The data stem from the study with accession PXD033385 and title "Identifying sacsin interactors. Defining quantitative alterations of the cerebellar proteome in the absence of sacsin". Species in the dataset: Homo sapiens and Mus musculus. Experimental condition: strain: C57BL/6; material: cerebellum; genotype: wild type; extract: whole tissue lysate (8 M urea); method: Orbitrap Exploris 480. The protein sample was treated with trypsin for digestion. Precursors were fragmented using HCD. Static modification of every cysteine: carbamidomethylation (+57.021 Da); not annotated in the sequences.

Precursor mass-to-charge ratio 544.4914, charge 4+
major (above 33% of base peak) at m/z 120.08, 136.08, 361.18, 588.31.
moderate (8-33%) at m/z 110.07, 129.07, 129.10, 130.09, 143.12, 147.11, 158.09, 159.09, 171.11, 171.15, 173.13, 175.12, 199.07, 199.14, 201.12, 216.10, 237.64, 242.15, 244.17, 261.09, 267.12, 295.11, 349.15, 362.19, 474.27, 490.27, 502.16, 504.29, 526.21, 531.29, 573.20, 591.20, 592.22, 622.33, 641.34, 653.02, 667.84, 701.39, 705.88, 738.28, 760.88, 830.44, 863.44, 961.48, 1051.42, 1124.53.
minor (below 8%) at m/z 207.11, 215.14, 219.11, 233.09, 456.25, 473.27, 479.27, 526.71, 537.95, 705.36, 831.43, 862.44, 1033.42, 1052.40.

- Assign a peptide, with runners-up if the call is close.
  EM(+15.99)QDAFQNAYMELGGLGER
Assignment confidence: 0.99
Close rivals: -

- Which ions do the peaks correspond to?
  120.08	Imm-F
136.08	Imm-Y
143.12	internal LG-CO
158.09	y1-NH3
171.11	internal LG
175.12	y1
219.11	internal AF
233.09	internal ME-CO
237.64	y4²⁺
261.09	internal ME
267.12	internal YM-CO
295.11	internal YM
349.15	internal NAY
361.18	y3
456.25	y4-H2O
474.27	y4
502.16	b4-H2O
531.29	y5
573.20	b5-H2O
588.31	y6
591.20	b5
701.39	y7
738.28	b6
830.44	y8
961.48	y9
1033.42	b9-H2O
1051.42	b9
1124.53	y10